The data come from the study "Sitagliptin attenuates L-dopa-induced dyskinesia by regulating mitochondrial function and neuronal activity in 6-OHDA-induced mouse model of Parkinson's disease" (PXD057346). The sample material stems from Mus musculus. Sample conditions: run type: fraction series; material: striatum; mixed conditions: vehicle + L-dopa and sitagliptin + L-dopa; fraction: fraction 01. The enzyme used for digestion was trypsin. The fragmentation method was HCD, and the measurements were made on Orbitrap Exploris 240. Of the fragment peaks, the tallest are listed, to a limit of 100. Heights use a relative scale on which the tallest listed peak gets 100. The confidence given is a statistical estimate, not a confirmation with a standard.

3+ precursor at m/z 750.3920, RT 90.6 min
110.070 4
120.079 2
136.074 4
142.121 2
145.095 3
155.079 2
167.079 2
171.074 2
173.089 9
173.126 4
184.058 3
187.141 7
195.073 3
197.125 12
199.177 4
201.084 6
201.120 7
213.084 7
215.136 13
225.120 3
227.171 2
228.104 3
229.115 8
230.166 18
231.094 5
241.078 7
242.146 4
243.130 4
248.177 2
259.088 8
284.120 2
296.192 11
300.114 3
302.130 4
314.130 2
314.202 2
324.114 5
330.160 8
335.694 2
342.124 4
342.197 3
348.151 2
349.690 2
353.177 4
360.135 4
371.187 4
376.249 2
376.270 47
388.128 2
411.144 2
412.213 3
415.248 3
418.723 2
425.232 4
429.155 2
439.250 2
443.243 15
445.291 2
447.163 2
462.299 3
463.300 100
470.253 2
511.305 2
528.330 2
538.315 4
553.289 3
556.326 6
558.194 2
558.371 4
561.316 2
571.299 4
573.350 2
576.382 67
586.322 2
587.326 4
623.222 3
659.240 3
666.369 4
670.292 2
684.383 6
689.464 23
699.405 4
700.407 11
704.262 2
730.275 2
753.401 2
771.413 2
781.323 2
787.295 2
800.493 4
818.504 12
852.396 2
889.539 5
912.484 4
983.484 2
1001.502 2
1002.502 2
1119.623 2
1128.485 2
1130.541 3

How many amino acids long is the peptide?
Residue count: 18.

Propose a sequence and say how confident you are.
ITVELQSTEEETAELLSK[TMT6plex] 99%

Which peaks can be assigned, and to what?
145.10 -> internal-TA-CO; 155.08 -> internal-TA-H2O; 173.09 -> internal-TA; 173.13 -> internal-TV-CO; 187.14 -> a2; 197.13 -> b2-H2O; 199.18 -> internal-LL-CO; 201.08 -> internal-AE; 201.12 -> internal-TV; 213.08 -> internal-TE-H2O; 215.14 -> b2; 225.12 -> internal-EL-H2O; 227.17 -> internal-LL; 229.12 -> internal-VE; 230.17 -> cleaved tag; 231.09 -> internal-TE; 241.08 -> internal-EE-H2O; 242.15 -> internal-LQ; 243.13 -> internal-EL; 259.09 -> internal-EE; 284.12 -> internal-ETA-H2O; 296.19 -> b3-H2O; 302.13 -> internal-ETA; 314.20 -> b3; 330.16 -> internal-TVE; 342.12 -> internal-TEE-H2O; 342.20 -> internal-VEL; 353.18 -> internal-ELQ-H2O; 360.14 -> internal-TEE; 371.19 -> internal-ELQ; 376.27 -> y1; 388.13 -> internal-EEE; 415.25 -> a4; 425.23 -> b4-H2O; 443.24 -> b4; 445.29 -> y2-H2O; 447.16 -> internal-STEE; 463.30 -> y2; 470.25 -> internal-VELQ; 528.33 -> a5; 538.32 -> b5-H2O; 556.33 -> b5; 558.37 -> y3-H2O; 576.38 -> y3; 666.37 -> b6-H2O; 684.38 -> b6; 689.46 -> y4; 753.40 -> b7-H2O; 771.41 -> b7; 800.49 -> y5-H2O; 818.50 -> y5; 889.54 -> y6; 983.48 -> b9-H2O; 1001.50 -> b9; 1002.50 -> b9 iso1; 1119.62 -> y8; 1130.54 -> b10

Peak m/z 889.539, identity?
m/z 889.539 is due to y6, that is, the last 6 residues (AELLSK), charge 1+.

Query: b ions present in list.
b2, b3, b4, b5, b6, b7, b9 and b10.

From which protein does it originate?
Inositol polyphosphate 1-phosphatase (Inpp1, P49442), residues 92 to 109.